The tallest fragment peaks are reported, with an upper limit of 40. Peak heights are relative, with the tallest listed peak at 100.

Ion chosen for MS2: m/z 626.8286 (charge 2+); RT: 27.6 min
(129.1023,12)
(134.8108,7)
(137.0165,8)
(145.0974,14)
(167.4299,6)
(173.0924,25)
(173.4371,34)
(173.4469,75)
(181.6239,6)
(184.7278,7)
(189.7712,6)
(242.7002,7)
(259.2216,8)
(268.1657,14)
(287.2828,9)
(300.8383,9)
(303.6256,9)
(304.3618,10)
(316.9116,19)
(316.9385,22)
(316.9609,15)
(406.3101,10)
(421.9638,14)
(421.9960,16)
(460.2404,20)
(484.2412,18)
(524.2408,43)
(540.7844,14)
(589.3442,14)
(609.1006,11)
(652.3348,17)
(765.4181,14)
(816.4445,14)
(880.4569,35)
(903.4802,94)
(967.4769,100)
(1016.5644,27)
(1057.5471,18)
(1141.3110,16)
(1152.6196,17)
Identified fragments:
  129.1023 y1-H2O
  145.0974 a2
  173.0924 b2
  268.1657 b3-H2O
  460.2404 y4-CH4SO
  484.2412 y8++
  524.2408 y4
  540.7844 y9++
  652.3348 y5
  765.4181 y6
  816.4445 y7-CH4SO
  903.4802 y8-CH4SO
  967.4769 y8
  1016.5644 y9-CH4SO
Interpretation: ATLSDLKTM(ox)EK
Est. probability: 0.99
Close rivals: none
PTMs: oxidation on M9
Error: +3.7 ppm
Cleavages seen: 5 of 10
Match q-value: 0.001
Taxon: Homo sapiens
Precursor neutral mass: 1251.643 Da
Stretches of unproven order: A1-T2, S4-D5, T8-K11

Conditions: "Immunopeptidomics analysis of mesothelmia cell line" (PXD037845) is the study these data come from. Species sampled: Homo sapiens. These peptides were analyzed without prior protease digestion. Instrument of acquisition: Orbitrap Fusion.